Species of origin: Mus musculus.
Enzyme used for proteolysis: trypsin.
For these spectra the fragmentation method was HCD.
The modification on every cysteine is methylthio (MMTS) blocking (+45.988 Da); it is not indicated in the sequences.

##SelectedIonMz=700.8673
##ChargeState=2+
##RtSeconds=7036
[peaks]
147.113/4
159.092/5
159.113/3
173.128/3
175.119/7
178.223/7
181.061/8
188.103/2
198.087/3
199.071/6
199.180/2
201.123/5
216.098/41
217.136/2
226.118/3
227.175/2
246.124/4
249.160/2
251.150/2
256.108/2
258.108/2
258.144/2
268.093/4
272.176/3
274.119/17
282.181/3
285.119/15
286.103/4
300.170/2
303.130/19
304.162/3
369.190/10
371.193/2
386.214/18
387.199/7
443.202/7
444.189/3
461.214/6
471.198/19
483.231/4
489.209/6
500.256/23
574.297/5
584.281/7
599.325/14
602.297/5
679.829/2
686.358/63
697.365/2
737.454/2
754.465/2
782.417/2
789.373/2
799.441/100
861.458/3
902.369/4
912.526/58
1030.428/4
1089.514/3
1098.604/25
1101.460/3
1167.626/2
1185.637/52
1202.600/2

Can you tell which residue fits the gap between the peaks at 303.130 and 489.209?
Gap: 186.079 | Match: tryptophan (W) | Residue mass: 186.079

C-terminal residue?
Arginine (R)

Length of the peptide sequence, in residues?
It has 12 residues.

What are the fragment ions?
y1 (175.119), y3 (386.214), y4 (500.256), y5 (599.325), y6 (686.358), y7 (799.441), y8 (912.526), y9 (1098.604), y10 (1185.637), b2 (216.098), b3 (303.130), b4 (489.209), b5 (602.297), y3-NH3 (369.190), y4-NH3 (483.231), y7-NH3 (782.417), y10-H2O (1167.626), b2-H2O (198.087), b2-NH3 (199.071), b3-H2O (285.119), b3-NH3 (286.103), b4-H2O (471.198), b5-H2O (584.281), b6-H2O (697.365), a2 (188.103), a4 (461.214), a5 (574.297), internal LS-CO (173.128), internal IL-CO (199.180), internal LS (201.123), internal IL (227.175), internal SW-CO (246.124), internal SW-H2O (256.108), internal WI-CO (272.176), internal SW (274.119), internal WI (300.170), internal SWI (387.199), imm(W) (159.092)

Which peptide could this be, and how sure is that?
{"SQSWILSVNPNR": 0.99}

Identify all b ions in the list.
b2, b3, b4 and b5.

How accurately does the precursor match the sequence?
The calculated m/z equals 700.8677; accordingly, the error equals -0.5 ppm.